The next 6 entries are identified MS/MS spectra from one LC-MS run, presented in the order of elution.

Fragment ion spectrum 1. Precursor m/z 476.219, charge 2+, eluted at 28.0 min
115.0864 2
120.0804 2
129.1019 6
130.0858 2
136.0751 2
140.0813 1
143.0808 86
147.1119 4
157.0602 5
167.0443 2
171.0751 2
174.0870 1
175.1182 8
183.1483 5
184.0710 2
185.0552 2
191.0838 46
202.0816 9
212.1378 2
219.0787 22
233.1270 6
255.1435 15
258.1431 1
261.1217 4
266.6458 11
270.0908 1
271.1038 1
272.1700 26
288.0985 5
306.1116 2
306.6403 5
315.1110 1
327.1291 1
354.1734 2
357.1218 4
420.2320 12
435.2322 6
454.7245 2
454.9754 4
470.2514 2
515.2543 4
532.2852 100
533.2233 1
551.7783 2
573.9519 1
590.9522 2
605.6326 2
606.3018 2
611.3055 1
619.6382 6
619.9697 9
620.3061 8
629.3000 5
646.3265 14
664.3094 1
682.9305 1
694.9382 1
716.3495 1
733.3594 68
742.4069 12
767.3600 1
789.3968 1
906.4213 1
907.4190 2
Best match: SMSNPYPR (0.99)
Mods: none
Backbone bonds with an ion: 6 of 7
From protein: Fos-related antigen 2 (FOSL2, P15408)
Residues: 71-78
Fragment annotation: 175.1182 is y1 | 272.1700 is y2 | 435.2322 is y3 | 532.2852 is y4 | 266.6458 is y4(2+) | 646.3265 is y5 | 733.3594 is y6 | 219.0787 is b2 | 306.1116 is b3 | 255.1435 is y2-17 | 515.2543 is y4-17 | 629.3000 is y5-17 | 288.0985 is b3-18 | 191.0838 is a2 | 174.0870 is internal SN-28 | 184.0710 is internal SN-18 | 202.0816 is internal SN | 233.1270 is internal PY-28 | 261.1217 is internal PY | 136.0751 is immonium Y

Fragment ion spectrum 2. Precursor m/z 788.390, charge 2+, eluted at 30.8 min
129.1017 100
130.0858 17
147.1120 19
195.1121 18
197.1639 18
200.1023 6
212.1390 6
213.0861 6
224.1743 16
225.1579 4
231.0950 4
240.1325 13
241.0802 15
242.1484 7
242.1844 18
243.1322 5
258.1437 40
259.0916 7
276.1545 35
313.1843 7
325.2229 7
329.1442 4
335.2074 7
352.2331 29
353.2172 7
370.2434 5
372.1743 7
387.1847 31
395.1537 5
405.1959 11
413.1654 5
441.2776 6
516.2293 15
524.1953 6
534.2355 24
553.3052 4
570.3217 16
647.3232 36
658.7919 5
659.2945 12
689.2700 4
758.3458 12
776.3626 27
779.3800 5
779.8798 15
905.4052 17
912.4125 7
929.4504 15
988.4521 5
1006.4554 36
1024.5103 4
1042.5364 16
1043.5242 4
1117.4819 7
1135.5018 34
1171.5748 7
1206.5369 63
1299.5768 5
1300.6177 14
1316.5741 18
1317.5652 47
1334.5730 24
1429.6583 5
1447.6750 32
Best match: KLQAETEELEEEK (0.99)
Mods: none
Backbone bonds with an ion: 12 of 12
From protein: Fos-related antigen 2 (FOSL2, P15408)
Residues: 151-163
Fragment annotation: 147.1120 is y1 | 276.1545 is y2 | 405.1959 is y3 | 534.2355 is y4 | 647.3232 is y5 | 776.3626 is y6 | 905.4052 is y7 | 1006.4554 is y8 | 1135.5018 is y9 | 1206.5369 is y10 | 1334.5730 is y11 | 1447.6750 is y12 | 242.1844 is b2 | 370.2434 is b3 | 441.2776 is b4 | 570.3217 is b5 | 929.4504 is b8 | 1042.5364 is b9 | 1171.5748 is b10 | 1300.6177 is b11 | 1429.6583 is b12 | 129.1017 is y1-18 | 130.0858 is y1-17 | 258.1437 is y2-18 | 387.1847 is y3-18 | 516.2293 is y4-18 | 758.3458 is y6-18 | 988.4521 is y8-18 | 1117.4819 is y9-18 | 1316.5741 is y11-18 | 1317.5652 is y11-17 | 658.7919 is y11-18(2+) | 659.2945 is y11-17(2+) | 224.1743 is b2-18 | 225.1579 is b2-17 | 352.2331 is b3-18 | 353.2172 is b3-17 | 912.4125 is b8-17 | 1024.5103 is b9-18 | 779.3800 is parent-18(2+) | 779.8798 is parent-17(2+) | 200.1023 is internal QA | 213.0861 is internal ET-18 | 231.0950 is internal ET | 241.0802 is internal EE-18 | 242.1484 is internal LQ | 243.1322 is internal EL | 259.0916 is internal EE | 313.1843 is internal LQA | 329.1442 is internal QAE | 372.1743 is internal EEL

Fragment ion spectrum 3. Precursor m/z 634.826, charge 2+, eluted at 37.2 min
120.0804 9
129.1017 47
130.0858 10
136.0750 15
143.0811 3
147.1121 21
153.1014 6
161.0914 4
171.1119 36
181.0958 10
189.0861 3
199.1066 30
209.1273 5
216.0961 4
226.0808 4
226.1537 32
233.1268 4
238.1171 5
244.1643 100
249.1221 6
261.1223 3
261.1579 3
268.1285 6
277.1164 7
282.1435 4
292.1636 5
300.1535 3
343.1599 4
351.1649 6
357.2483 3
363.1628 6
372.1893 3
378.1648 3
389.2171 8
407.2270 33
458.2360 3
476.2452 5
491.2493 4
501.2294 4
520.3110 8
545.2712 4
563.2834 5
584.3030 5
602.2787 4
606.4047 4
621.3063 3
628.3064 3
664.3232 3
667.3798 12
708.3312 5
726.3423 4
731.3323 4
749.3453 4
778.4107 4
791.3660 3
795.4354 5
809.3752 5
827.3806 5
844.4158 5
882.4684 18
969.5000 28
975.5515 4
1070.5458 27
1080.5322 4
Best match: TPTSSQFLYPK (0.99)
Mods: none
Backbone bonds with an ion: 10 of 10
From protein: Transcription factor JunD (JUND, P17535)
Residues: 117-127
Fragment annotation: 147.1121 is y1 | 244.1643 is y2 | 407.2270 is y3 | 520.3110 is y4 | 667.3798 is y5 | 795.4354 is y6 | 882.4684 is y7 | 969.5000 is y8 | 1070.5458 is y9 | 584.3030 is y10(2+) | 199.1066 is b2 | 300.1535 is b3 | 602.2787 is b6 | 749.3453 is b7 | 129.1017 is y1-18 | 130.0858 is y1-17 | 226.1537 is y2-18 | 389.2171 is y3-18 | 778.4107 is y6-17 | 476.2452 is y8-18(2+) | 181.0958 is b2-18 | 282.1435 is b3-18 | 731.3323 is b7-18 | 844.4158 is b8-18 | 171.1119 is a2 | 161.0914 is internal TS-28 | 189.0861 is internal TS | 216.0961 is internal SQ | 233.1268 is internal YP-28 | 261.1223 is internal YP | 261.1579 is internal FL | 363.1628 is internal SQF | 501.2294 is internal PTSSQ | 120.0804 is immonium F | 136.0750 is immonium Y

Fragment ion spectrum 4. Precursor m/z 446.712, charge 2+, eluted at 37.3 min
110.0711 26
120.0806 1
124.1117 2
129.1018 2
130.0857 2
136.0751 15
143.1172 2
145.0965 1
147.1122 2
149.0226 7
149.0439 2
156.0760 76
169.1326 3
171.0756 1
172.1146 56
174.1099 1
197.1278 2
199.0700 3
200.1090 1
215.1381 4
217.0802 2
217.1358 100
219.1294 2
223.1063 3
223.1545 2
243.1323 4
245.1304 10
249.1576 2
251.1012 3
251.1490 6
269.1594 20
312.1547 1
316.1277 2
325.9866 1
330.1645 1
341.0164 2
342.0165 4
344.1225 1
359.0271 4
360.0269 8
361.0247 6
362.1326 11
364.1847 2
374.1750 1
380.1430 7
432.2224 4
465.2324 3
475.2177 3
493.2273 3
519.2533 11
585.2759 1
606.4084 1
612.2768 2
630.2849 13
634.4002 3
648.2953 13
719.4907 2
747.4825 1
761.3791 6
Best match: MLESYLH (0.99)
Mods: none
Backbone bonds with an ion: 6 of 6
From protein: Histone-arginine methyltransferase CARM1 (CARM1, Q86X55)
Residues: 268-274
Fragment annotation: 156.0760 is y1 | 269.1594 is y2 | 432.2224 is y3 | 519.2533 is y4 | 648.2953 is y5 | 761.3791 is y6 | 245.1304 is b2 | 374.1750 is b3 | 251.1490 is y2-18 | 630.2849 is y5-18 | 217.1358 is a2 | 199.0700 is internal ES-18 | 215.1381 is internal LE-28 | 217.0802 is internal ES | 223.1063 is internal SY-28 | 243.1323 is internal LE | 251.1012 is internal SY | 312.1547 is internal LES-18 | 330.1645 is internal LES | 362.1326 is internal ESY-18 | 364.1847 is internal SYL | 380.1430 is internal ESY | 493.2273 is internal LESY | 110.0711 is immonium H | 136.0751 is immonium Y

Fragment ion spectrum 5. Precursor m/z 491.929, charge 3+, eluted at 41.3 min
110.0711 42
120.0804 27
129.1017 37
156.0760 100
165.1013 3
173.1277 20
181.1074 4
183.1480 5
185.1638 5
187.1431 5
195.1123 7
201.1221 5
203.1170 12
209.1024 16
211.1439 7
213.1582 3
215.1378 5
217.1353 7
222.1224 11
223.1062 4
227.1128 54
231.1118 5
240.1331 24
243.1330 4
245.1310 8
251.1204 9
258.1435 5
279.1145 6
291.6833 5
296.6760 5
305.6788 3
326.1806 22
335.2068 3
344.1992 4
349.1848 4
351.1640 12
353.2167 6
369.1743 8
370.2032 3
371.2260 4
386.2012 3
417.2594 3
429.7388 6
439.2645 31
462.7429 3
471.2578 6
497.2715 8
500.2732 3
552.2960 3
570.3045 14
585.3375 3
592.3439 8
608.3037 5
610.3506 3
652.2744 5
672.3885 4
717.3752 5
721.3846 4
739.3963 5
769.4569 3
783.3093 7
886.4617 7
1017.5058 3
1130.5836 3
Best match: EKEKLEFMLVAH (0.99)
Mods: none
Backbone bonds with an ion: 7 of 11
From protein: Fos-related antigen 2 (FOSL2, P15408)
Residues: 176-187
Fragment annotation: 156.0760 is y1 | 227.1128 is y2 | 326.1806 is y3 | 439.2645 is y4 | 570.3045 is y5 | 717.3752 is y6 | 258.1435 is b2 | 209.1024 is y2-18 | 240.1331 is b2-18 | 369.1743 is b3-18 | 497.2715 is b4-18 | 610.3506 is b5-18 | 305.6788 is b5-18(2+) | 739.3963 is b6-18 | 370.2032 is b6-18(2+) | 886.4617 is b7-18 | 1017.5058 is b8-18 | 1130.5836 is b9-18 | 185.1638 is internal LV-28 | 213.1582 is internal LV | 215.1378 is internal LE-28 | 217.1353 is internal ML-28 | 243.1330 is internal LE | 245.1310 is internal ML | 251.1204 is internal FM-28 | 279.1145 is internal FM | 344.1992 is internal MLV | 353.2167 is internal EKL-18 | 371.2260 is internal EKL | 500.2732 is internal EKLE | 110.0711 is immonium H | 120.0804 is immonium F

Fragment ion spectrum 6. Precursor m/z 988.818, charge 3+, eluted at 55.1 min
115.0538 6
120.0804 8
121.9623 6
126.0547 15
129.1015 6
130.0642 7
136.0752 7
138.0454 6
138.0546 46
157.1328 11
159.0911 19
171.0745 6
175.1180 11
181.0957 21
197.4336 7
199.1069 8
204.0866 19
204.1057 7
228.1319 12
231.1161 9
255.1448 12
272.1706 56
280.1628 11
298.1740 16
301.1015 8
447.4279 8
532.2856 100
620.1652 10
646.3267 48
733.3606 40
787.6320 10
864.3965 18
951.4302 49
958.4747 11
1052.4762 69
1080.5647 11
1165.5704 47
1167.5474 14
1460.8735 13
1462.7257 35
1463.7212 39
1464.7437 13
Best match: AITTSQDLQWMVQPTVITSMSNPYPR (0.90)
Mods: none
Backbone bonds with an ion: 11 of 25
From protein: Fos-related antigen 2 (FOSL2, P15408)
Residues: 53-78
Fragment annotation: 175.1180 is y1 | 272.1706 is y2 | 532.2856 is y4 | 646.3267 is y5 | 733.3606 is y6 | 864.3965 is y7 | 951.4302 is y8 | 1052.4762 is y9 | 1165.5704 is y10 | 1462.7257 is y13 | 958.4747 is b9 | 255.1448 is y2-17 | 157.1328 is a2 | 181.0957 is internal PT-18 | 199.1069 is internal PT | 228.1319 is internal VQ | 231.1161 is internal MV | 280.1628 is internal PTV-18 | 298.1740 is internal PTV | 136.0752 is immonium Y | 159.0911 is immonium W | 1463.7212 is y13 M+1

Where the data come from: The sample is from Homo sapiens. The peptide ions were fragmented by HCD.